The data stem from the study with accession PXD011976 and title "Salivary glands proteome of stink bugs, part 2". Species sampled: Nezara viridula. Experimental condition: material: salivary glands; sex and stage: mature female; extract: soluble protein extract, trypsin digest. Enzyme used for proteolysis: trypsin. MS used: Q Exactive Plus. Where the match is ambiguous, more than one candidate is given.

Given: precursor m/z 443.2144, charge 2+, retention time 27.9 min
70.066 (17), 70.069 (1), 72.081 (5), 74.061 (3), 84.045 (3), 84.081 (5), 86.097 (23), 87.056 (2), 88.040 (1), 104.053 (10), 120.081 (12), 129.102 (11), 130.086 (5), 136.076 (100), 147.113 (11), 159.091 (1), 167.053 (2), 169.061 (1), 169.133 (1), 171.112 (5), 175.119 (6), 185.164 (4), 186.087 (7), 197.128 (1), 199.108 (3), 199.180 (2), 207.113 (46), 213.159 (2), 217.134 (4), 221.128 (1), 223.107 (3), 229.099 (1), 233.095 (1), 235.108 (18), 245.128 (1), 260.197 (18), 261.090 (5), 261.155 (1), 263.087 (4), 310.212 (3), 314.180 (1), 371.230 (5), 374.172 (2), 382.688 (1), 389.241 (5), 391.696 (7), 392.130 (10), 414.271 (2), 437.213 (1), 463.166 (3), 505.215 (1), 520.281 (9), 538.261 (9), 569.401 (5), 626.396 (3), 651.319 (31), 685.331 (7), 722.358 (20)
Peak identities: immonium E-H2O at 84.045 | immonium K-NH3 at 84.081 | immonium L/I at 86.097 | immonium M at 104.053 | y1-H2O at 129.102 | y1-NH3 at 130.086 | immonium Y at 136.076 | y1 at 147.113 | a2 at 207.113 | int. ME-CO at 233.095 | b2 at 235.108 | y2 at 260.197 | int. ME at 261.090 | int. MM at 263.087 | y3-H2O at 371.230 | int. MEL at 374.172 | y3 at 389.241 | int. MME at 392.130 | int. AMME at 463.166 | int. MMEL at 505.215 | y4 at 520.281 | y5 at 651.319 | y6 at 722.358
Sequence: YAMMELK
Match probability: 99%
Modified residues: none
Matched intensity: 73%